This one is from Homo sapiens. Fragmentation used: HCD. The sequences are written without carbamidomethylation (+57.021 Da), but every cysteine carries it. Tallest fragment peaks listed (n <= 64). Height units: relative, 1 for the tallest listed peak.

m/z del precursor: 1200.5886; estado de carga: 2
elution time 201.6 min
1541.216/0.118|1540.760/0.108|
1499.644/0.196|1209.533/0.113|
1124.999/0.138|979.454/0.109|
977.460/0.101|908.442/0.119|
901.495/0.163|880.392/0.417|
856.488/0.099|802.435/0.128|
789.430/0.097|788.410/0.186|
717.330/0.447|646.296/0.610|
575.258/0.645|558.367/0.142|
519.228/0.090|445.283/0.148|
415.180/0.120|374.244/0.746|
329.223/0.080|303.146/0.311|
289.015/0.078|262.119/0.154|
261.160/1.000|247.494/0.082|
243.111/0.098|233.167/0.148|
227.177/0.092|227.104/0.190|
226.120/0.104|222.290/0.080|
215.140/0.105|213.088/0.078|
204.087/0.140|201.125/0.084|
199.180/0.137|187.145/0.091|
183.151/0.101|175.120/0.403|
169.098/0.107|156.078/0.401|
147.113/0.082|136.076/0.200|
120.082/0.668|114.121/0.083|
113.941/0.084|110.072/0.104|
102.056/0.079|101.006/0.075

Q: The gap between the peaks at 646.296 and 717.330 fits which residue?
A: The observed gap, 71.034, agrees with the residue mass of alanine (A), 71.037.

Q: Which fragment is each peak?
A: E immonium = 102.06, H immonium = 110.07, F immonium = 120.08, Y immonium = 136.08, y1 = 156.08, LL-CO internal = 199.18, LL internal = 227.18, a2 = 233.17, b2 = 261.16, y2 = 303.15, b3 = 374.24, ADEV internal = 415.18, FLLA internal = 445.28, b5 = 558.37, y5 = 575.26, y6 = 646.30, y7 = 717.33, b7 = 802.44, y8 = 880.39, b8 = 901.50, y9 = 979.45, y13 = 1499.64

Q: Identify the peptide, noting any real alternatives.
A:
1. LFLLADEVYQDNVYAAGSQFH, 98%

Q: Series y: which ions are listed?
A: y1, y2, y5, y6, y7, y8, y9 and y13.

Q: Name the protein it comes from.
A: Alanine aminotransferase 1 (GPT, P24298), residues 267 to 287.